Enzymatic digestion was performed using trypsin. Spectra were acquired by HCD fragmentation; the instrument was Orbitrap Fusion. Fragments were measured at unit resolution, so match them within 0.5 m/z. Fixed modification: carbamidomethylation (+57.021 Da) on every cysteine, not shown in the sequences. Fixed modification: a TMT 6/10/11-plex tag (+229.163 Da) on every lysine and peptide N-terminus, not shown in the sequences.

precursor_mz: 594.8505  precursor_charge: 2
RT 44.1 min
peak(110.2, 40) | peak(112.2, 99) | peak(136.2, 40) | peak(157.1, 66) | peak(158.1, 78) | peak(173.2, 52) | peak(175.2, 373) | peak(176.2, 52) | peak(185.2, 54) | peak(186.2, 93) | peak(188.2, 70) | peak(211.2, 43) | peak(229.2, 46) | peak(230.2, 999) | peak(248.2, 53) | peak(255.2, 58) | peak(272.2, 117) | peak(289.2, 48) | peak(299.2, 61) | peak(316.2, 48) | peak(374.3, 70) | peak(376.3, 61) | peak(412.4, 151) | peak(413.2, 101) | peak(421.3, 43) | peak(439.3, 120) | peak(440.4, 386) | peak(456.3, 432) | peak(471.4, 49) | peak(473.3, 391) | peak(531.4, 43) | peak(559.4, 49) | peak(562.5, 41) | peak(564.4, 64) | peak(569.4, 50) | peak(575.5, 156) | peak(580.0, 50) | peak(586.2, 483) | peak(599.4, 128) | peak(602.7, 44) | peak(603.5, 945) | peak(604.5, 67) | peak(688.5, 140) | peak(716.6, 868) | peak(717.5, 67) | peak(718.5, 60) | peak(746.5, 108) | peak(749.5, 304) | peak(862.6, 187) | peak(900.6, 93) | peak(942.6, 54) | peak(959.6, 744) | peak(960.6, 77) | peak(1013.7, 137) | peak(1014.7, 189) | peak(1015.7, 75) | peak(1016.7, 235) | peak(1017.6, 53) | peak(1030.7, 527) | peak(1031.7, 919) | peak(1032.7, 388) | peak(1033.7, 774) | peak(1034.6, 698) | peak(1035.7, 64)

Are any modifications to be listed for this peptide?
No.

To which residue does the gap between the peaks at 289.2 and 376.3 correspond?
The gap amounts to 87.1; the matching residue is serine (S) at residue mass 87.0.

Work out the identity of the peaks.
175.2 y1 +R; 289.2 y2 +N; 376.3 y3 +S; 473.3 y4 +P; 749.5 y6 +YI; 862.6 y7 +L; 440.4 b2 +PL; 603.5 b3 +Y; 716.6 b4 +I; 900.6 b6 +PS; 1014.7 b7 +N; 157.1 y1-H2O; 158.1 y1-NH3; 272.2 y2-NH3; 456.3 y4-NH3; 569.4 y5-NH3; 412.4 a2; 575.5 a3; 688.5 a4; 586.2 parent-H2O++; 136.2 immonium Y; 604.5 b3 isotope; 717.5 b4 isotope; 1015.7 b7 isotope

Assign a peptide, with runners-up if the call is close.
1. PLYIPSNR (prob. 99%)

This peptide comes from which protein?
Glucosidase 2 subunit beta (PRKCSH, P14314), residues 84 to 91.

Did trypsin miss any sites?
No, none.